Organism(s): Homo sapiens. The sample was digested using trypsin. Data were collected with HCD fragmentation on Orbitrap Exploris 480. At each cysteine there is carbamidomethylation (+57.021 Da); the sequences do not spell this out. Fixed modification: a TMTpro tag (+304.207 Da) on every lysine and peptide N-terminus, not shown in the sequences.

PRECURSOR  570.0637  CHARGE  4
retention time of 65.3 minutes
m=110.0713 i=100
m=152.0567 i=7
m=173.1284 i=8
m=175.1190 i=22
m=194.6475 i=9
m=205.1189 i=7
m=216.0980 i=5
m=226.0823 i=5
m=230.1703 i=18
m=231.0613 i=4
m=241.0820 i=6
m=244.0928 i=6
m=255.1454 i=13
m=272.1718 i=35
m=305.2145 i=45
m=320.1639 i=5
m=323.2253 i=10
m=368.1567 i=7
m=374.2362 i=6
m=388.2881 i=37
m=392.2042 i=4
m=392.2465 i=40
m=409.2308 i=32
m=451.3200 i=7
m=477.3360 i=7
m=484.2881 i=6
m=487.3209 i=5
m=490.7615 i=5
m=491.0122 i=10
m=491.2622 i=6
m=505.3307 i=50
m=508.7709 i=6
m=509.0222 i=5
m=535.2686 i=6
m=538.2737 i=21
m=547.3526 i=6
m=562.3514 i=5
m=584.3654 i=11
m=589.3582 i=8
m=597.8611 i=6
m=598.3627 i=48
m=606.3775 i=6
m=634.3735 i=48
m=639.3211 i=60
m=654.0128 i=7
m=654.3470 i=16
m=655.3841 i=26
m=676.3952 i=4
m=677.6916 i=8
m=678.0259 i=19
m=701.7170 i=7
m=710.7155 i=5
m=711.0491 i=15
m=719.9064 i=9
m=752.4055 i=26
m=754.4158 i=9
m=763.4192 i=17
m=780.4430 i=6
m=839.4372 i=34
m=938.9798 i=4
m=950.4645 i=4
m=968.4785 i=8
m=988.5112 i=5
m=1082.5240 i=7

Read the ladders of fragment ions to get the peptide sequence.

With a charge of 4+, the precursor at m/z 570.0637 amounts to 2276.226 Da as a neutral molecule.

With water plus a proton (19.018) as the starting point, the y ladder from the C-terminus reads:
y1 175.1190: +156.1012 = R
y2 272.1718: +97.0528 = P
y3 409.2308: +137.0590 = H
y4 538.2737: +129.0429 = E
y5 639.3211: +101.0474 = T
y6 752.4055: +113.0844 = L/I
y7 839.4372: +87.0317 = S
y8 968.4785: +129.0413 = E
y9 1082.5240: +114.0455 = N
How far from the last y ion to MH+? 1194.71 = a gap of unknown composition

Reading the b ions from the N-terminus, with a proton (1.007) as the start:
b1 392.2465: +391.2392 = S with the terminal +304.21
b2 505.3307: +113.0842 = L/I
b3 634.3735: +129.0428 = E
b4 763.4192: +129.0457 = E

The complement of y 1082.5240 lies 432.30 from b 763.4192: K(+304.21)

Spectrum assigned to SLEEKNESLTEHPR (calc. 2276.226 Da). These steps cannot tell L from I.

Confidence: confident, 99%
Marked peaks:
110.0713 immonium H
175.1190 y(1)
205.1189 y(3)^2
216.0980 int NE-CO
226.0823 int NE-H2O
244.0928 int NE
255.1454 y(2)-NH3
272.1718 y(2)
305.2145 whole tag
320.1639 y(5)^2
368.1567 int TEH
392.2042 y(3)-NH3
392.2465 b(1)
409.2308 y(3)
477.3360 a(2)
487.3209 b(2)-H2O
505.3307 b(2)
538.2737 y(4)
547.3526 int KN
562.3514 int EK
589.3582 b(5)-H2O^2
598.3627 b(5)^2
606.3775 a(3)
634.3735 b(3)
639.3211 y(5)
655.3841 b(6)^2
676.3952 int EKN
701.7170 b(13)^3
719.9064 b(7)^2
752.4055 y(6)
754.4158 b(8)-H2O^2
763.4192 b(4)
839.4372 y(7)
950.4645 y(8)-H2O
968.4785 y(8)
1082.5240 y(9)